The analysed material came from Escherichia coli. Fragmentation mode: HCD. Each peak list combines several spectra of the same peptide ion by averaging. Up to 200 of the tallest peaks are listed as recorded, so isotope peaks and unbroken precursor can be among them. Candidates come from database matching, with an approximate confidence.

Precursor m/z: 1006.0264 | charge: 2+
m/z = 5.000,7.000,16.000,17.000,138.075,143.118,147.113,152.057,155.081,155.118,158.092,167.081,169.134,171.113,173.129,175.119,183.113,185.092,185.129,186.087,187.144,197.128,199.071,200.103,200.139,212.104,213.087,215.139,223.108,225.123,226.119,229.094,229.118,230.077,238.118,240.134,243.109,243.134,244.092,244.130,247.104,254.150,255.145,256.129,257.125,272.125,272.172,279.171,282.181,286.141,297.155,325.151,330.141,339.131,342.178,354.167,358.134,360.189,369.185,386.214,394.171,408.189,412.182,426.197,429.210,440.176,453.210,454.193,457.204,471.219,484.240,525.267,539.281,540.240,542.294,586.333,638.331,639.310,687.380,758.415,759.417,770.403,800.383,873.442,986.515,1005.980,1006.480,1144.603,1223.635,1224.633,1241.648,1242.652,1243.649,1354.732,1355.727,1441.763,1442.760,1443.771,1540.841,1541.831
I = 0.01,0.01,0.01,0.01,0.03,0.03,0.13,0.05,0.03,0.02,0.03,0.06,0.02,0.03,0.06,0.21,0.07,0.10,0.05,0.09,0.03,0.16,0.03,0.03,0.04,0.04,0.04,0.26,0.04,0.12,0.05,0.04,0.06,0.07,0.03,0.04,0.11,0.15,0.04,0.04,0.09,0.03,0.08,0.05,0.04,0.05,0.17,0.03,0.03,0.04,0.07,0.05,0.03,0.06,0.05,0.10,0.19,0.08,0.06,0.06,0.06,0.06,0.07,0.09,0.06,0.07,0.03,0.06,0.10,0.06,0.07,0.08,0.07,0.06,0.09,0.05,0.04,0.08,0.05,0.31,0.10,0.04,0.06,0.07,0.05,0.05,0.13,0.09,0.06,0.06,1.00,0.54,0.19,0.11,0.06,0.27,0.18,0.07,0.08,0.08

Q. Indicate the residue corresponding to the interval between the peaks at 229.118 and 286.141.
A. Observed difference: 57.023. Matching residue: glycine (G). Residue mass: 57.021.

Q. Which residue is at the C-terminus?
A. Residue: arginine (R).

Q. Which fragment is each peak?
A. 155.081 [int PG], 158.092 [y1-17], 175.119 [y1], 186.087 [int GQ], 187.144 [int TL-28], 197.128 [int TL-18], 212.104 [int NP], 215.139 [int TL], 229.118 [b2], 230.077 [int N(+0.98)GG], 238.118 [int PGT-18], 243.109 [int GGQ], 255.145 [y2-17], 256.129 [int PGT], 272.172 [y2], 286.141 [b3], 325.151 [b4-18], 342.178 [int GGQV], 358.134 [int N(+0.98)GGQ], 369.185 [y3-17], 386.214 [y3], 453.210 [b5-18], 454.193 [b5-17], 471.219 [b5], 484.240 [int PGTLD], 586.333 [y5], 639.310 [b7-18], 687.380 [y6], 758.415 [y7], 759.417 [y7 13C], 770.403 [b8], 873.442 [y8], 1144.603 [y11], 1223.635 [y12-18], 1224.633 [y12-18 13C], 1241.648 [y12], 1242.652 [y12 13C], 1243.649 [y12 13C2], 1354.732 [y13], 1355.727 [y13 13C], 1441.763 [y14], 1442.760 [y14 13C], 1443.771 [y14 13C2], 1540.841 [y15], 1541.831 [y15 13C]

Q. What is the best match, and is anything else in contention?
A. LN(+0.98)GGQVSLPGTLDATSINPR (almost certain)

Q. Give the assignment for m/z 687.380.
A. The ion observed at m/z 687.380 is y6. It represents the last 6 residues (TSINPR), charge 1+.

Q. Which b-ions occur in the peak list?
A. b2, b3, b5 and b8.